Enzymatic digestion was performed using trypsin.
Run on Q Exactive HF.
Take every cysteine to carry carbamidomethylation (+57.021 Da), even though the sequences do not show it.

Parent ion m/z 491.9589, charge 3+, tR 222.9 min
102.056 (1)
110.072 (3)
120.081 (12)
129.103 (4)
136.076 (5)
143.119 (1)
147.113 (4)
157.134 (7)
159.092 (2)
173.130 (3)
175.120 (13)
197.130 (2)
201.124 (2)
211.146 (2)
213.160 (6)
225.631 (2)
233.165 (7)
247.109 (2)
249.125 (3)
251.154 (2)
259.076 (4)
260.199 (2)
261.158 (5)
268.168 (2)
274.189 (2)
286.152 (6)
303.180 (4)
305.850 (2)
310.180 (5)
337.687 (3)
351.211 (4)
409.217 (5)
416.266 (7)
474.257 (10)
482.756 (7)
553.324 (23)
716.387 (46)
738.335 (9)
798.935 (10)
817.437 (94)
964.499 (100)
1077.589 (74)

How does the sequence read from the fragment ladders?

The precursor appears at m/z 491.9589 with charge 3+; its neutral mass is 1472.855 Da.

y ions, from the C-terminus, starting at water plus a proton (19.018):
y1 175.120: +156.102 = R
y2 303.180: +128.060 = Q
y3 416.266: +113.086 = L/I
y4 553.324: +137.058 = H
y5 716.387: +163.063 = Y
y6 817.437: +101.050 = T
y7 964.499: +147.062 = F
y8 1077.589: +113.090 = L/I
Whole peptide (MH+) minus the last y ion: 396.27 = a stretch that the mass alone does not identify

These steps get as far as <396.27>LFTYHLQR, leaving the gaps open. Leu and Ile weigh the same, so both are written L.

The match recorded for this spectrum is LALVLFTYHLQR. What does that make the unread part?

- LALV: calculated 396.274, observed 396.27
The peptide's calculated mass is 1472.850 Da.

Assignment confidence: 0.99
Matched peaks: [(175.120, "y1"), (303.180, "y2"), (416.266, "y3"), (553.324, "y4"), (716.387, "y5"), (817.437, "y6"), (409.217, "y6++"), (964.499, "y7"), (482.756, "y7++"), (1077.589, "y8"), (286.152, "y2-NH3"), (157.134, "a2"), (213.160, "int. LV"), (249.125, "int. FT"), (110.072, "H immonium"), (120.081, "F immonium"), (136.076, "Y immonium")]